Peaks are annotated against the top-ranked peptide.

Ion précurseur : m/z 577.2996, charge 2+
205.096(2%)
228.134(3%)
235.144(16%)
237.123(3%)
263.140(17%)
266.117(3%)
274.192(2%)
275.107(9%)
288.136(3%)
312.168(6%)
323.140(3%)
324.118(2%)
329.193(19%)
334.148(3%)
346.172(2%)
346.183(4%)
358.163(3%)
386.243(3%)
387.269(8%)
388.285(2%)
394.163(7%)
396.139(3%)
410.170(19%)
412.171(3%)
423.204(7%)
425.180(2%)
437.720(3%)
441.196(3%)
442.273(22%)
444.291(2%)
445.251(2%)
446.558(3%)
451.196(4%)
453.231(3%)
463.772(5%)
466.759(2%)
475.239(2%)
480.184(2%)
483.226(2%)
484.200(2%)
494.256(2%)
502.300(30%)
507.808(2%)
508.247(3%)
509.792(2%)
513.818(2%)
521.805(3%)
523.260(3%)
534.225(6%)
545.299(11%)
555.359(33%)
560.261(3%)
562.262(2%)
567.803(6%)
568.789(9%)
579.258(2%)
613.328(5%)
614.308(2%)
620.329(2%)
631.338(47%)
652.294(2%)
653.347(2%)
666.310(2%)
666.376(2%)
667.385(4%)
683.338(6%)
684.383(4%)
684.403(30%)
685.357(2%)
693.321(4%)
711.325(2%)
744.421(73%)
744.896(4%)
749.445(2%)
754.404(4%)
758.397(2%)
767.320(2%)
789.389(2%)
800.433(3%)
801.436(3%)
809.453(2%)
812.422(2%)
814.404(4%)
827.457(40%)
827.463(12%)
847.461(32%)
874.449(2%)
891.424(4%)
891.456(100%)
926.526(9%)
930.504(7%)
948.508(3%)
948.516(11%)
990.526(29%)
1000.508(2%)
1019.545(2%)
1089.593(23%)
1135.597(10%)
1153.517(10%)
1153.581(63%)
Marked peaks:
y2 274.19
y3 387.27
y4 502.30
y5 631.34
y6 744.42
y7 891.46
y8 990.53
b2 263.14
b3 410.17
b4 523.26
b5 652.29
b6 767.32
y5-H2O 613.33
y5-NH3 614.31
y7-CH4SO 827.46
y7-NH3 874.45
y7-NH3²⁺ 437.72
y8-CH4SO 926.53
b3-CH4SO 346.17
a2 235.14
p-CH4SO²⁺ 545.30
p-NH3²⁺ 568.79
p 1153.58
Peptide call: YVM[+15.9949]LEDLVR (secure)
Mods: oxidation on M3
Calculated monoisotopic mass: 1152.5849 Da
Explained intensity: 55%
Source protein: Polyphosphate kinase (ppk, B2UQN5)
Protein positions: 193-201
Order not fixed by the main ion series: V8-R9

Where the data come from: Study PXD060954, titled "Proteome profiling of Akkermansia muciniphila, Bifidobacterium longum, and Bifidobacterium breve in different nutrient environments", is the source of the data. The sample was taken from Akkermansia muciniphila ATCC BAA-835. Experimental condition: strain: ATCC BAA-835; treatment: monoculture; medium: BHI base medium; material: cell pellet; time: 24 h. The peptides result from digestion with trypsin. Acquired on timsTOF Pro.